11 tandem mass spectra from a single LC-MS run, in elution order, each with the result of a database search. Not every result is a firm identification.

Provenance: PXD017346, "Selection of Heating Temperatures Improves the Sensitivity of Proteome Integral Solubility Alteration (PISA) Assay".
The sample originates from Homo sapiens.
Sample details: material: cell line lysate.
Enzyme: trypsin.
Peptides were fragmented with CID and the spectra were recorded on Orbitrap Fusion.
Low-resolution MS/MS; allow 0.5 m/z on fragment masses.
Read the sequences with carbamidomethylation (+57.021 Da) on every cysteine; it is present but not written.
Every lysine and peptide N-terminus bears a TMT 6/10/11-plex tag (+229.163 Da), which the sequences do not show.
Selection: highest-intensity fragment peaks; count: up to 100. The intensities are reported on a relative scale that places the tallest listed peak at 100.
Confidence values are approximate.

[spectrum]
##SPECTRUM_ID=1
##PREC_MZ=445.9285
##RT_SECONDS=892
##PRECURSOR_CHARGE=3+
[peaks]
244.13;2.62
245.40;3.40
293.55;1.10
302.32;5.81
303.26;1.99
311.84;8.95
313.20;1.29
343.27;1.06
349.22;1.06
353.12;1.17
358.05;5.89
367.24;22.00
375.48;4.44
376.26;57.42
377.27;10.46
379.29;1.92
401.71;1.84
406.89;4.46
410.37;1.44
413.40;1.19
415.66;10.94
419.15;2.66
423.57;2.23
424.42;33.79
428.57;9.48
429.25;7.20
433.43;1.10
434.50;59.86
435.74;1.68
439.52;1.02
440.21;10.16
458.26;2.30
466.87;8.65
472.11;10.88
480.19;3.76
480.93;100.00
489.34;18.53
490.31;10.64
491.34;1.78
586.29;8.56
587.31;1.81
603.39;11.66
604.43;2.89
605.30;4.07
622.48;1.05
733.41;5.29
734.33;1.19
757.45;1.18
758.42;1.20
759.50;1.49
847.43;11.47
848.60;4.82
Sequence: LM[Oxidation]DQNLK - 90%
Backbone bonds with an ion: 4 of 6
Interpreted peaks: 376.26 = y1, 489.34 = y2, 603.39 = y3, 302.32 = y3^2+, 605.30 = b3, 733.41 = b4, 367.24 = b4^2+, 847.43 = b5, 424.42 = b5^2+, 480.93 = b6^2+, 586.29 = y3-NH3, 440.21 = parent-H2O^3+, 377.27 = y1 isotope, 604.43 = y3 isotope, 734.33 = b4 isotope, 848.60 = b5 isotope

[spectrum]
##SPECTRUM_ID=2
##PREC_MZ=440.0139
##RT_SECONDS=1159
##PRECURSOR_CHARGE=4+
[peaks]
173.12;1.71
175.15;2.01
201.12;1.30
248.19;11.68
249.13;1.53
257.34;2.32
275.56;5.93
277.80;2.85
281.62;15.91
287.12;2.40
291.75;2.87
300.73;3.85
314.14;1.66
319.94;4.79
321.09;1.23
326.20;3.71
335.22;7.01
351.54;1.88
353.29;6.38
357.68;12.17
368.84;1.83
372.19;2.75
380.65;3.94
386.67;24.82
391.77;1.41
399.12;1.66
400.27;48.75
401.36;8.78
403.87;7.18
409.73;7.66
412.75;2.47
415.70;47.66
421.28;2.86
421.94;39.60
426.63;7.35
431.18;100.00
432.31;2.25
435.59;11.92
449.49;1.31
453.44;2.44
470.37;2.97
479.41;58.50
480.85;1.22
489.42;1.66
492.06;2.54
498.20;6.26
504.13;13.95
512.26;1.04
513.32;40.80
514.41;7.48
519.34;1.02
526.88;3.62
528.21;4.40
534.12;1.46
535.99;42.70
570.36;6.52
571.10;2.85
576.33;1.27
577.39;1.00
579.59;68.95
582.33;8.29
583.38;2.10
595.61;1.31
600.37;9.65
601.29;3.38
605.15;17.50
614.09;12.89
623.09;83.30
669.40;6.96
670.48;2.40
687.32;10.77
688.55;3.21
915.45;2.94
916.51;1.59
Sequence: unidentified

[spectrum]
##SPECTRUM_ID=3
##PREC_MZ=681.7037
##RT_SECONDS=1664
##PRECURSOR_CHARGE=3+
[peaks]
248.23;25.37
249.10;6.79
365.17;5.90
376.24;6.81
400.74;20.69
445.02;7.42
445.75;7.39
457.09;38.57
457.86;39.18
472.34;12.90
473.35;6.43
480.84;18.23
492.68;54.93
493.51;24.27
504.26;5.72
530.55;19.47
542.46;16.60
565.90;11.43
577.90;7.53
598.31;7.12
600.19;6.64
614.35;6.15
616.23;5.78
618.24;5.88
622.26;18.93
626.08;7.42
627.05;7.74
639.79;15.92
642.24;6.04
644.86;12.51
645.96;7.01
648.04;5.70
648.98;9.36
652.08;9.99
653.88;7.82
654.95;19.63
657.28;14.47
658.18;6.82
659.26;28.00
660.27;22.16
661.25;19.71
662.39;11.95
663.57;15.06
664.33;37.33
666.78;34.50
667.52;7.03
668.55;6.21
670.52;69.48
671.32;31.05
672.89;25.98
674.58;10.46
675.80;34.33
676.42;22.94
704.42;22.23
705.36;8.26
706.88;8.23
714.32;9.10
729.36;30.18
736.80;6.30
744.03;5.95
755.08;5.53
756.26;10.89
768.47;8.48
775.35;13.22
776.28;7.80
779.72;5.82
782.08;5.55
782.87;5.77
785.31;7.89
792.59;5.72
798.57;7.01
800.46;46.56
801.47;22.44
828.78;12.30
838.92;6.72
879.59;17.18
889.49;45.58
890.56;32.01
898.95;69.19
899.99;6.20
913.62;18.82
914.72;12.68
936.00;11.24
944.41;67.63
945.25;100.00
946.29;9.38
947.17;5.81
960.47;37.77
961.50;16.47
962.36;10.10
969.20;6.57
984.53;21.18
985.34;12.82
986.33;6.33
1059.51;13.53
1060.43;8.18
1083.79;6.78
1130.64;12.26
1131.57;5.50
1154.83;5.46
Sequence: unknown

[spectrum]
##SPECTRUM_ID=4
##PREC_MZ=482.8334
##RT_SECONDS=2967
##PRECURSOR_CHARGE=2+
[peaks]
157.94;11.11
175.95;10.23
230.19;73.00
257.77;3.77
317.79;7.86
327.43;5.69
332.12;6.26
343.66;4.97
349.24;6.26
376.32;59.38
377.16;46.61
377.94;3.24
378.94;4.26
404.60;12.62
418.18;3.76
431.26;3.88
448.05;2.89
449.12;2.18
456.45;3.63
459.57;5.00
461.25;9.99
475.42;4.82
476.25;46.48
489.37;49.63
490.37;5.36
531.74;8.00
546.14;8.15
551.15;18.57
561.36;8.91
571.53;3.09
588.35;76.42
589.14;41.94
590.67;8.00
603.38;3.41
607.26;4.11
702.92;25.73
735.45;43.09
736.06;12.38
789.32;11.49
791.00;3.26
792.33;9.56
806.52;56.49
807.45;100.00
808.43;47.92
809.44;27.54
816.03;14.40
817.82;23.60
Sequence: not identified

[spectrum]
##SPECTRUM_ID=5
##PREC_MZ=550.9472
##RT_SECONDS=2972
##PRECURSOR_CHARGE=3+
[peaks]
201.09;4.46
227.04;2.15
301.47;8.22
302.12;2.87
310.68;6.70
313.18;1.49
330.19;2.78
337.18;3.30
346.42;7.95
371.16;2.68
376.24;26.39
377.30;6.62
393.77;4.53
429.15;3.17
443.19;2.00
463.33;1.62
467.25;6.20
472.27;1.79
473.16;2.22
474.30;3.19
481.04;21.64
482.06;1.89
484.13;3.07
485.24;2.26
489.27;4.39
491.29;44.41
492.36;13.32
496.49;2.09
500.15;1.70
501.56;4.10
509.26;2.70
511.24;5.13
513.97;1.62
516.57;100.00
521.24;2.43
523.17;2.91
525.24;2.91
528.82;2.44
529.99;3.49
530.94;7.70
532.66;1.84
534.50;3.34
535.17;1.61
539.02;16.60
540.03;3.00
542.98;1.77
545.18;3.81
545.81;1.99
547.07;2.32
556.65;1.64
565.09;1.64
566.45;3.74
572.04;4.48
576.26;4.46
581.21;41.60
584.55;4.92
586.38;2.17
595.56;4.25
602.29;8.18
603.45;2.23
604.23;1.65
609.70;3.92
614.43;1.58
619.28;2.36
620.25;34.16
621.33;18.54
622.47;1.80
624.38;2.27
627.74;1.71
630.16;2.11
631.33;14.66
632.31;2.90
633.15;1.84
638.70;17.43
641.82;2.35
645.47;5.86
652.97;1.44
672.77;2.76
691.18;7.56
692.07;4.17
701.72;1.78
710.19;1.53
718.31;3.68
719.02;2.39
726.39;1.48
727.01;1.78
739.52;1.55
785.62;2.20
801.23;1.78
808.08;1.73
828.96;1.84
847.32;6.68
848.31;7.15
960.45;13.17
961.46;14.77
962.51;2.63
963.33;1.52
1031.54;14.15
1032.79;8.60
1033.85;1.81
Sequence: none found

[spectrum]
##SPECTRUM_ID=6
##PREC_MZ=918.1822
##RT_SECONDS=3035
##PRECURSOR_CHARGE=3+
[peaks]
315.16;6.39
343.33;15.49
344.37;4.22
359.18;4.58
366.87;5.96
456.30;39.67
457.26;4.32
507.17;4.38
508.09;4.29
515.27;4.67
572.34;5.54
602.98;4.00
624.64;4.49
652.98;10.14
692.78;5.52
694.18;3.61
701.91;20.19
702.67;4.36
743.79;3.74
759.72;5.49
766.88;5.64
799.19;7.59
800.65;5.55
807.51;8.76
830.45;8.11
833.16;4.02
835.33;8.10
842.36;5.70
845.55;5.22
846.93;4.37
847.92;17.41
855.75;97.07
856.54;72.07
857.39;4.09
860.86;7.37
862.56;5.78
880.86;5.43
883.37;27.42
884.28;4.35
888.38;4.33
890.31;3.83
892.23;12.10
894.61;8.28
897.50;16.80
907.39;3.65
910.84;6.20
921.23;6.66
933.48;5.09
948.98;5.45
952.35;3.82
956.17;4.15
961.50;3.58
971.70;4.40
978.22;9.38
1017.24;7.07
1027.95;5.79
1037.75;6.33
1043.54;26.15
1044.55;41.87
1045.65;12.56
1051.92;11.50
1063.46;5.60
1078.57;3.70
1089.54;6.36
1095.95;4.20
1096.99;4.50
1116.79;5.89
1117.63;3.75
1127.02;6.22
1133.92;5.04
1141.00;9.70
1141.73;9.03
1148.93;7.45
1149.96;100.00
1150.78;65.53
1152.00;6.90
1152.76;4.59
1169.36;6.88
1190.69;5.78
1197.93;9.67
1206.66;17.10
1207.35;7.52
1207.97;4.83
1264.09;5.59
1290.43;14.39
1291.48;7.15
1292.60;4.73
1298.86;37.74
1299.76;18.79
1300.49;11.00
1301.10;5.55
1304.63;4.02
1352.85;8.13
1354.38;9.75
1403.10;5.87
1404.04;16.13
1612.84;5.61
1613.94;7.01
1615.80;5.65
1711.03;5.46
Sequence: unidentified

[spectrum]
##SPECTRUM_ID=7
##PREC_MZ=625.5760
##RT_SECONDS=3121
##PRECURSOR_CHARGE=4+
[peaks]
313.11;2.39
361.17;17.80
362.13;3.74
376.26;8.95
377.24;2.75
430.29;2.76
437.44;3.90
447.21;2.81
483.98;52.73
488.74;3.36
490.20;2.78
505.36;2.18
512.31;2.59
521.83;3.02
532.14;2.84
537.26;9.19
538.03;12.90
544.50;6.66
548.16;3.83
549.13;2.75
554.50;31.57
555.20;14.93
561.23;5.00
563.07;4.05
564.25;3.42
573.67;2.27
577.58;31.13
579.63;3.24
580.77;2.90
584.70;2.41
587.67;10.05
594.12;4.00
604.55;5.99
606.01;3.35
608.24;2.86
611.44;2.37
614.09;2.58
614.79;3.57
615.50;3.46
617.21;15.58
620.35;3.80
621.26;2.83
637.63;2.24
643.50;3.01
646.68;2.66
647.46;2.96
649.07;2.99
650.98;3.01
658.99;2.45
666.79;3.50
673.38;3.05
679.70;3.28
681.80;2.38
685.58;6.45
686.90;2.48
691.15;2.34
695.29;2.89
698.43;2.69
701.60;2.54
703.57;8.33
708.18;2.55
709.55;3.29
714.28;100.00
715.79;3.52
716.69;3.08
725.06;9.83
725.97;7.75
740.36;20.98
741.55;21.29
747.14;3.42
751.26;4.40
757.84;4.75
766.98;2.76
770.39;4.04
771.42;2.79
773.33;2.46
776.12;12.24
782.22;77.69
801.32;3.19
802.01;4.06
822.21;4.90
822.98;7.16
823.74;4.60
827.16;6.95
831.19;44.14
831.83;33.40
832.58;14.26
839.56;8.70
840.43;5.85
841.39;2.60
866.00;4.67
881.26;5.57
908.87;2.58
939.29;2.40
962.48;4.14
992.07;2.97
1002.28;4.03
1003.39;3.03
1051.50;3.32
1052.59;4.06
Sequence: no peptide assigned

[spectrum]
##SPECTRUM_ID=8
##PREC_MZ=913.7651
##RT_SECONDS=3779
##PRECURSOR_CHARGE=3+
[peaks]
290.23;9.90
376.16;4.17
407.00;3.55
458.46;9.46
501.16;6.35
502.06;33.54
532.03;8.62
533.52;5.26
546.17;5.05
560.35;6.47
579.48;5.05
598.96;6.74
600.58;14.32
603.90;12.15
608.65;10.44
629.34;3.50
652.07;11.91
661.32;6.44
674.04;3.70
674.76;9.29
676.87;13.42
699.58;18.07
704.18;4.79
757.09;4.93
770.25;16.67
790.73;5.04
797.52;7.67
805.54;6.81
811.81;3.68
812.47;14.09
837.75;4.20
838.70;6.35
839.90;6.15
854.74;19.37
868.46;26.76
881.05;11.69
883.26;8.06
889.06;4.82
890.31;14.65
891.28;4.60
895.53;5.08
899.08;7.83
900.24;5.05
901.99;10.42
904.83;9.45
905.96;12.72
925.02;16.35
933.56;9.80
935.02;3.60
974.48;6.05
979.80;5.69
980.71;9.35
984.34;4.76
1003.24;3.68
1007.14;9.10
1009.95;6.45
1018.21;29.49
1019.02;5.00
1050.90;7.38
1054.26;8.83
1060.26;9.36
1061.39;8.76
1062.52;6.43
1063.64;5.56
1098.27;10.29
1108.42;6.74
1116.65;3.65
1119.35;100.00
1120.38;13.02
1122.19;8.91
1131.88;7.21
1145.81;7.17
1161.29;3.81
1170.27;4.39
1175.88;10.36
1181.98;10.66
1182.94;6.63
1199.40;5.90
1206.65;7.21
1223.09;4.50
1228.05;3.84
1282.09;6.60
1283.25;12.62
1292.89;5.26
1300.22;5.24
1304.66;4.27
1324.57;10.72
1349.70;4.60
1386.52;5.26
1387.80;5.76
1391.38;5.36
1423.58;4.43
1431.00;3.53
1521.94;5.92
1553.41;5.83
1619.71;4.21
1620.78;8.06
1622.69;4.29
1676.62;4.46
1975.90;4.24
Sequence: unassigned

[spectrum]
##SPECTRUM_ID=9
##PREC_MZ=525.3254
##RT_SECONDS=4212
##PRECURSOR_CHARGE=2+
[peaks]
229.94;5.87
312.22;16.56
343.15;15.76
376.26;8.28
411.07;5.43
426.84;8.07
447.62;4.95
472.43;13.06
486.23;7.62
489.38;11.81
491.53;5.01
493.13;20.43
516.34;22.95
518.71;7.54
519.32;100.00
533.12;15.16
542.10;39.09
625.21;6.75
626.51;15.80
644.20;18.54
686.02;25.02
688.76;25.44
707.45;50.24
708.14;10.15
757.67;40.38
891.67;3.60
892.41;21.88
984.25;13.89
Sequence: unknown

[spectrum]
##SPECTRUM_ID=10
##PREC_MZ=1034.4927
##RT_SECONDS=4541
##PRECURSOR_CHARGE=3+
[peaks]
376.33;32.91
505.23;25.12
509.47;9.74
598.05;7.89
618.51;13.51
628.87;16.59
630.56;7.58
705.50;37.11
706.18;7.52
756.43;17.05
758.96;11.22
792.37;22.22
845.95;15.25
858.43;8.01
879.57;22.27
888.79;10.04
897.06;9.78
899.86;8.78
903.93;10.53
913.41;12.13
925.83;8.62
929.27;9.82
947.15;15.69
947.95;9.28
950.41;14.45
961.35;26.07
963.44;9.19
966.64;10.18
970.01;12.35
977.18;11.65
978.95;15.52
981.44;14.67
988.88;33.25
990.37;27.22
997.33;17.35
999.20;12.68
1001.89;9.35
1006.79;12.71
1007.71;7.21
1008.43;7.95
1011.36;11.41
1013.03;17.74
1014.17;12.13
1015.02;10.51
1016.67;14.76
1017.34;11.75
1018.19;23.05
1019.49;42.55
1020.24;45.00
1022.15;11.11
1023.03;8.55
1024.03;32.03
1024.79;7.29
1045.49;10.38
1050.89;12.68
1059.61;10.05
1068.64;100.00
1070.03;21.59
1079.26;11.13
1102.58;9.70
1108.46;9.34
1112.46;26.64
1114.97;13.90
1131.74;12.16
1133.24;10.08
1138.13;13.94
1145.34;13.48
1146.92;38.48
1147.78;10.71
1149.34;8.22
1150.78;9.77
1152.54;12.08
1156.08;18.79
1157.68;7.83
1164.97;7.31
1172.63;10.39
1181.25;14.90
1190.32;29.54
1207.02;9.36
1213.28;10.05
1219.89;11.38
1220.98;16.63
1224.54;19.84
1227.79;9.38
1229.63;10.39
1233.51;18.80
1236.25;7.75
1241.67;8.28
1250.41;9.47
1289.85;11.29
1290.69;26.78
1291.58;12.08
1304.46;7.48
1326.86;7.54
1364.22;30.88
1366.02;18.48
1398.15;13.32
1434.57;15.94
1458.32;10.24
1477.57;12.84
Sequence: no confident match

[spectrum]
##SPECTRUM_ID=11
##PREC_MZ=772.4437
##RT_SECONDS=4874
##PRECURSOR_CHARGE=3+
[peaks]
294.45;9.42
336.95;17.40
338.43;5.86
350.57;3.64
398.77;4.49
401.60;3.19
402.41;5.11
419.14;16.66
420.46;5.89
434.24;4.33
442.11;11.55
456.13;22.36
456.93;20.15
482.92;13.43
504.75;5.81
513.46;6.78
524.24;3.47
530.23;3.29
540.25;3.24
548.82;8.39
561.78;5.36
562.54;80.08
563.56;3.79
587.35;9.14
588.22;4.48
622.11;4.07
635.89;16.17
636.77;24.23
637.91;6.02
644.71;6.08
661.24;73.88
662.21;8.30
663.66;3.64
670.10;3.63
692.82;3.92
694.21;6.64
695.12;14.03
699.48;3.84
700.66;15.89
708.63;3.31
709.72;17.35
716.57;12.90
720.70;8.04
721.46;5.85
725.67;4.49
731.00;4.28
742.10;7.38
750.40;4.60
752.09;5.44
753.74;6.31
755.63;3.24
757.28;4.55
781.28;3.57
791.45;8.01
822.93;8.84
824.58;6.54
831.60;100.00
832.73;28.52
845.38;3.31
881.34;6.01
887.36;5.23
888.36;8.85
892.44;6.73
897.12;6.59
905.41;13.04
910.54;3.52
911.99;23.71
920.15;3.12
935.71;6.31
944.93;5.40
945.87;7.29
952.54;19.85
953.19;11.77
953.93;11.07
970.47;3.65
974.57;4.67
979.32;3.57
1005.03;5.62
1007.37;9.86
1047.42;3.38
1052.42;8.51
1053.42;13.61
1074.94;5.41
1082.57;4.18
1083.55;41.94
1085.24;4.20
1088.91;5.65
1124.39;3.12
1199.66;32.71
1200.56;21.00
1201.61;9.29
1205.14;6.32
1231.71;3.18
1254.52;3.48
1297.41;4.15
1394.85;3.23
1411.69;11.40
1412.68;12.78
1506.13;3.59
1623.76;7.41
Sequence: unknown